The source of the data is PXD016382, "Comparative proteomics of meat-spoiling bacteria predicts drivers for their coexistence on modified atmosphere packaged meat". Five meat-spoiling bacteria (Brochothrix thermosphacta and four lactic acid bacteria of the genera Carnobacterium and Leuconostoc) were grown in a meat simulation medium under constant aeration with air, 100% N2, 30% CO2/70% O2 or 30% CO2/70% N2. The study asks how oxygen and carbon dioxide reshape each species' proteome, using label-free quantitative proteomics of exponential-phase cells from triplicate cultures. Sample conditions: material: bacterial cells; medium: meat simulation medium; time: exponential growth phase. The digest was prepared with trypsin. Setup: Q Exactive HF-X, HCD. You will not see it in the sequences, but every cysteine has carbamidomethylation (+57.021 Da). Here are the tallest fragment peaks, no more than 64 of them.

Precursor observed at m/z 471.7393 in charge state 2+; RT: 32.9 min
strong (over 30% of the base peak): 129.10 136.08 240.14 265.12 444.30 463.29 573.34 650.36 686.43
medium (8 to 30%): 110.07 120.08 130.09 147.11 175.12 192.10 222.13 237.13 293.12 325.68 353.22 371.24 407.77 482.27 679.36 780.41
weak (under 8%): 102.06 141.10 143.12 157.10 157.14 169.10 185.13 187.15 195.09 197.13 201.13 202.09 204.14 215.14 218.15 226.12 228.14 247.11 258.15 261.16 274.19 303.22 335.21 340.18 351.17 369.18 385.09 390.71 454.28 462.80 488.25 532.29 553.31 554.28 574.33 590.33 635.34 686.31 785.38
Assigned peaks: y1 (147.11), y4 (482.27), y5 (553.31), y6 (650.36), y6^2 (325.68), b2 (293.12), y1-H2O (129.10), y1-NH3 (130.09), a2 (265.12), imm. E (102.06), imm. F (120.08), imm. Y (136.08)
Best hit: YEPASTFK (0.95)
Calculated monoisotopic mass: 941.4494 Da; Error: +15.5 ppm; Matched intensity: 41%; Backbone bonds with an ion: 4 of 7; Protein match: Penicillin-binding transpeptidase domain-containing protein (BTBSAS_150067, A0A1D2KUQ2); Residues: 345-352; Species: Brochothrix thermosphacta; Neutral mass: 941.464 Da; Residues the ladder does not order: Y1-E2, S5-F7